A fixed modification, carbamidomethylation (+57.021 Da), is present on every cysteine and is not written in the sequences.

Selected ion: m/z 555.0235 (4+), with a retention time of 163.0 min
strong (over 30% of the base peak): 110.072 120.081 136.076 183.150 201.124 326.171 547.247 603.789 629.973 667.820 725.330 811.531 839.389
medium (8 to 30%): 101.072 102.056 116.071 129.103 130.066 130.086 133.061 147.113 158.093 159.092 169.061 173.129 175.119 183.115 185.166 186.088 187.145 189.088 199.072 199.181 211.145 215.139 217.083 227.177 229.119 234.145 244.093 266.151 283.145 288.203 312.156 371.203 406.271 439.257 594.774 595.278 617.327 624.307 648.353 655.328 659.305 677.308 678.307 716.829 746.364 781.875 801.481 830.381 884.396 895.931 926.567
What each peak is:
imm. Q	101.072
a1	102.056
imm. H	110.072
imm. F	120.081
y1-H2O	129.103
y1-NH3	130.086
y1	147.113
int SL-CO	173.129
int SL-H2O	183.115
int LP-CO	183.150
a2	189.088
b2-H2O	199.072
int SL	201.124
int LP	211.145
b2	217.083
int ID	229.119
y2	234.145
int DQ	244.093
b3-H2O	312.156
int PID	326.171
y3	371.203
int LPID	439.257
y9++	547.247
y10-NH3++	595.278
y10++	603.789
y16+++	629.973
b6	655.328
y11-NH3++	659.305
y11++	667.820
y5	678.307
y12++	725.330
y13++	781.875
y14-H2O++	830.381
y14++	839.389
y15++	895.931
Possible sequences:
  ESLPIDIDQLSGRDFCHSK 99%
PTMs: only the fixed ones
Calculated monoisotopic mass: 2216.0532 Da
Protein: Oxidation resistance protein 1 (OXR1, Q8N573)
Residues: 284-302
Taxon: Homo sapiens
Neutral mass: 2216.065 Da
Stretches of unproven order: E1-S2, S11-D14, F15-C16

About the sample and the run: The origin of the sample is Homo sapiens. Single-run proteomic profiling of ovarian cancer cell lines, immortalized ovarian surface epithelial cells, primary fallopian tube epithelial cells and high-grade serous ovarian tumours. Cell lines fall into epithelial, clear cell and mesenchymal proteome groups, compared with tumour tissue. Digest: trypsin. The fragmentation method was HCD.